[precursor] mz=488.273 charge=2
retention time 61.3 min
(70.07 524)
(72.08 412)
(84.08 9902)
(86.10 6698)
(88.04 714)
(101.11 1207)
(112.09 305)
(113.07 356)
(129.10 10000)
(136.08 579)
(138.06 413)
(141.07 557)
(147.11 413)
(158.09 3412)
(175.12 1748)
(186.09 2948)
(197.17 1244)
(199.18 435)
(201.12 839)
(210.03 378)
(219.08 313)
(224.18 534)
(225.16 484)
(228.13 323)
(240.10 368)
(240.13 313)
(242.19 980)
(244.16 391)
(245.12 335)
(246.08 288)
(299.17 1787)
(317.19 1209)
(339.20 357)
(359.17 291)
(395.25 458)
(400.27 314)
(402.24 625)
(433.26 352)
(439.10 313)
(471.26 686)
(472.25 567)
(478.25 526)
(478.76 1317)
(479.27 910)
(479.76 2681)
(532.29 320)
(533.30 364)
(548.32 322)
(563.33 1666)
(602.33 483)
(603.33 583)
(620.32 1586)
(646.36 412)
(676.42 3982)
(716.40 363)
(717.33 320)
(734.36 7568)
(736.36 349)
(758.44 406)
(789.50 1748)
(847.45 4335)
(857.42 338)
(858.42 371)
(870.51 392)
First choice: KLNMSNIR (prob. 99%)
Mods: none | Monoisotopic mass: 974.5331 Da | Intensity explained: 53% | Protein: RNA polymerase-associated protein RTF1 (RTF1, P53064) | Protein positions: 460-467 | Precursor neutral mass: 974.531 Da | Order not fixed by the main ion series: M4-S5, N6-I7
Marked peaks:
* 84.08 = immonium K-17
* 86.10 = immonium L/I
* 101.11 = a1
* 112.09 = immonium R-17
* 158.09 = y1-17
* 175.12 = y1
* 219.08 = internal-MS
* 224.18 = b2-18
* 225.16 = b2-17
* 228.13 = internal-LN
* 242.19 = b2
* 339.20 = b3-17
* 359.17 = y6-17^2
* 402.24 = y3
* 472.25 = y4-17
* 479.27 = parent-18^2
* 479.76 = parent-17^2
* 620.32 = y5
* 717.33 = y6-17
* 734.36 = y6
* 847.45 = y7

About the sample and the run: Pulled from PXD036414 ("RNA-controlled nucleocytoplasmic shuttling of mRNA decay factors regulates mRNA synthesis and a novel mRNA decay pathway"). Organism of origin: Saccharomyces cerevisiae. Conditions of this sample: treatment: anti-FLAG pull-down (bait Xrn1-FLAG); extract: SDS-PAGE in-gel tryptic digest. The protease used was trypsin. Instrument: Q Exactive, HCD.